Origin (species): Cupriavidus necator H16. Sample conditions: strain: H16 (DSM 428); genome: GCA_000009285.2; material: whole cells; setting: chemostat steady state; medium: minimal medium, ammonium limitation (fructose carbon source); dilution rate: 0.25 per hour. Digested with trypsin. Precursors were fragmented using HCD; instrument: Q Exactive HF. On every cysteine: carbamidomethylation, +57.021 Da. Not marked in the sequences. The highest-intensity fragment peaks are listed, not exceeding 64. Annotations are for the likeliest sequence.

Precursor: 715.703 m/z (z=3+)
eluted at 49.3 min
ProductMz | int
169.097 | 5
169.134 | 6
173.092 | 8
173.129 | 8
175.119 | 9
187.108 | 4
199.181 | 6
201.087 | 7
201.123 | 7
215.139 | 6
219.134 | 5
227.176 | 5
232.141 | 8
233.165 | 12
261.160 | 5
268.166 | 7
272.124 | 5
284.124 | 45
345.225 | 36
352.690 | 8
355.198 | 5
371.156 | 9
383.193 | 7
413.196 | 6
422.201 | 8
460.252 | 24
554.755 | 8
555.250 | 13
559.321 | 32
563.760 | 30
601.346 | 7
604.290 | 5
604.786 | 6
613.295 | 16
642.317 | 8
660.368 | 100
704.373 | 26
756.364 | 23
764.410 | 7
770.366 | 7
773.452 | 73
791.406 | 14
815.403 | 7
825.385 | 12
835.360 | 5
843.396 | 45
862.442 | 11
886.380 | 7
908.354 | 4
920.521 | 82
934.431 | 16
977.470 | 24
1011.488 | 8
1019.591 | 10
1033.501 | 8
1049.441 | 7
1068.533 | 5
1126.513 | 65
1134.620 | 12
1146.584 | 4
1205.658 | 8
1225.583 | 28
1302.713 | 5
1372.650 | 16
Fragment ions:
* 169.10 = int(PA)
* 173.13 = int(TV-CO)
* 175.12 = y1
* 201.12 = int(TV)
* 215.14 = int(IT)
* 232.14 = y2
* 233.17 = int(FI-CO)
* 261.16 = int(FI)
* 284.12 = int(PAD)
* 345.23 = y3
* 371.16 = int(SPAD)
* 383.19 = int(PADV)
* 413.20 = b8-H2O^2
* 422.20 = b8^2
* 460.25 = y4
* 554.76 = b11-H2O^2
* 555.25 = b11-NH3^2
* 559.32 = y5
* 563.76 = b11^2
* 604.29 = b12-H2O^2
* 604.79 = b12-NH3^2
* 613.30 = b12^2
* 642.32 = b6
* 660.37 = y6
* 756.36 = b7
* 773.45 = y7
* 815.40 = a8
* 825.39 = b8-H2O
* 843.40 = b8
* 920.52 = y8
* 1011.49 = b10
* 1019.59 = y9
* 1126.51 = b11
* 1134.62 = y10
* 1205.66 = y11
* 1225.58 = b12
* 1302.71 = y12
* 1372.65 = b13
Matches: {"IRN(deam)EGANSPADVFITVDIGR": "more likely than not", "IRNEGAN(deam)SPADVFITVDIGR": "less likely"}
These differ only in where the modification sits.
Protein: ABC-type transporter, periplasmic component: FeTfamily (H16_A0759, Q0KDL4)
Observed mass: 2144.087 Da